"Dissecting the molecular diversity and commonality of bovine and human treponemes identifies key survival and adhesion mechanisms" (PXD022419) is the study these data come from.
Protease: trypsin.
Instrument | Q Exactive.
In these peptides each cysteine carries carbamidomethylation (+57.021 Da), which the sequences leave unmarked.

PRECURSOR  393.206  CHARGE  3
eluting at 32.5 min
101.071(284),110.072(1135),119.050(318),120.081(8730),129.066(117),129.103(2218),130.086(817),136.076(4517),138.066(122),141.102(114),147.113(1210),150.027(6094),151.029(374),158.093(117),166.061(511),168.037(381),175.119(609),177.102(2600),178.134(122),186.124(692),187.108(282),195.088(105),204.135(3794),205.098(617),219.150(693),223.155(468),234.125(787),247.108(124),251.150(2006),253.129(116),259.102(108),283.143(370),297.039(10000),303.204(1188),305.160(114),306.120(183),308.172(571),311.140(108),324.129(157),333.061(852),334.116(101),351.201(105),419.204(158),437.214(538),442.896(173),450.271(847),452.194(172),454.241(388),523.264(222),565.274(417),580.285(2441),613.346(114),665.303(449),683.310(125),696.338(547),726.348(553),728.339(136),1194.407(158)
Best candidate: LHGEQYFVGK
Certainty: very high
Chemical formula: C55H80N14O15
Calculated monoisotopic mass: 1176.5928 Da
Backbone bonds with an ion: 8 of 9
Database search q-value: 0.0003
Protein match: Lipoprotein (HMPREF9195_00441, A0AA87TFQ0)
Assignments: 147.113 -> y1, 204.135 -> y2, 303.204 -> y3, 450.271 -> y4, 251.150 -> b2, 308.172 -> b3, 437.214 -> b4, 565.274 -> b5, 283.143 -> b5 2+, 728.339 -> b6, 129.103 -> y1-H2O, 130.086 -> y1-NH3, 186.124 -> y2-H2O, 187.108 -> y2-NH3, 419.204 -> b4-H2O, 223.155 -> a2, 195.088 -> int HG, 306.120 -> int HGE-H2O, 311.140 -> int YF, 324.129 -> int HGE, 101.071 -> immonium Q, 110.072 -> immonium H, 120.081 -> immonium F, 136.076 -> immonium Y